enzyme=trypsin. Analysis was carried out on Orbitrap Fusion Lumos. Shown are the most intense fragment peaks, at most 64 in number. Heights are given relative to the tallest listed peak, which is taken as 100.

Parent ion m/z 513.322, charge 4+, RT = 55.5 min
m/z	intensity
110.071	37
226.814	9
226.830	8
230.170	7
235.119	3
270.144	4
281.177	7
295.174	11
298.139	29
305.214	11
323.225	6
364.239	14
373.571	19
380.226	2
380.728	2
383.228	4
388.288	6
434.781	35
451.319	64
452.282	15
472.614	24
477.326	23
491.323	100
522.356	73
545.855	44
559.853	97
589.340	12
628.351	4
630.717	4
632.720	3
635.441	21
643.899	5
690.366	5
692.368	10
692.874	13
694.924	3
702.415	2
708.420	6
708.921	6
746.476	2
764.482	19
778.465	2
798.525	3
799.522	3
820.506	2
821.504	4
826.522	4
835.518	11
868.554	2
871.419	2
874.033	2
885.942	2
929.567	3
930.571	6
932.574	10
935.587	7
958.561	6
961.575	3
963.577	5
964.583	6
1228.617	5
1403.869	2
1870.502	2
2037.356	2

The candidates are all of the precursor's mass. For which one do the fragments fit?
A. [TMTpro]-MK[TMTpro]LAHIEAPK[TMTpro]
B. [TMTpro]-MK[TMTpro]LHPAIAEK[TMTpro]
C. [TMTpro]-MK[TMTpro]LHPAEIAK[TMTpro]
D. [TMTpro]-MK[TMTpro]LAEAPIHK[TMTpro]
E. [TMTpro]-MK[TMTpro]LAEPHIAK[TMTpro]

Answer: C
Matched b and y ions: 4 for A, 10 for B, 14 for C, 5 for D and 8 for E.

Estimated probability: 0.99
Assignments: 110.071 -> imm. H | 235.119 -> int. HP | 298.139 -> int. PAE | 305.214 -> intact tag | 373.571 -> b4+++ | 434.781 -> b2++ | 451.319 -> y1+ | 472.614 -> b7+++ | 491.323 -> b3++ | 522.356 -> y2+ | 559.853 -> b4++ | 635.441 -> y3+ | 643.899 -> b6++ | 708.420 -> b7++ | 708.921 -> b7++ iso1 | 746.476 -> y4-H2O+ | 764.482 -> y4+ | 835.518 -> y5+ | 868.554 -> b2+ | 932.574 -> y6+